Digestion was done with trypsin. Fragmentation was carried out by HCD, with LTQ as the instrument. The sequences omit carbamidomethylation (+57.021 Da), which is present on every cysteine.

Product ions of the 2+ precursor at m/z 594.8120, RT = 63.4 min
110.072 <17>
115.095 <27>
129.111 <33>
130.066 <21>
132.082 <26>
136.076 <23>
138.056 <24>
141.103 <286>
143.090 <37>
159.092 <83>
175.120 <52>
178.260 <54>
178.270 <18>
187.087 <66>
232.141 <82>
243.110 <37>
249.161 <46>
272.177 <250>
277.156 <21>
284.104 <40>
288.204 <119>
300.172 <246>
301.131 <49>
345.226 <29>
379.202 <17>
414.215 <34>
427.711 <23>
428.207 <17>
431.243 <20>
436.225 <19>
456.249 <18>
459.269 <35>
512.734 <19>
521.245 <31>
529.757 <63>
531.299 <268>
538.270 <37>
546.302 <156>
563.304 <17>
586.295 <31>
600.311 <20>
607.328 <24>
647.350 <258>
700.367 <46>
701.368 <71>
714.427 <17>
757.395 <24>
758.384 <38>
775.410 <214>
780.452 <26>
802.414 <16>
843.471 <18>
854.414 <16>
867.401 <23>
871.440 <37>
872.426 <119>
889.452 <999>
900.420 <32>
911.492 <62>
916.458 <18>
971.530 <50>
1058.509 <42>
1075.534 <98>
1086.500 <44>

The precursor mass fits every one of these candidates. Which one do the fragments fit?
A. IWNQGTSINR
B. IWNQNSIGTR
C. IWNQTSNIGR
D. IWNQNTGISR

Pick C, IWNQTSNIGR. Series b and y, matched ions: 8 for A, 8 for B, 12 for C and 8 for D.

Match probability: 0.99
Peak identities: 159.092 imm W, 175.120 y1, 232.141 y2, 243.110 internal NQ, 272.177 a2, 300.172 b2, 301.131 internal WN, 345.226 y3, 379.202 y7-H2O^2+, 414.215 b3, 436.225 y8-H2O^2+, 459.269 y4, 529.757 y9-NH3^2+, 538.270 y9^2+, 546.302 y5, 586.295 prec-NH3^2+, 647.350 y6, 757.395 y7-H2O, 758.384 y7-NH3, 775.410 y7, 871.440 y8-H2O, 872.426 y8-NH3, 889.452 y8, 1058.509 y9-NH3, 1075.534 y9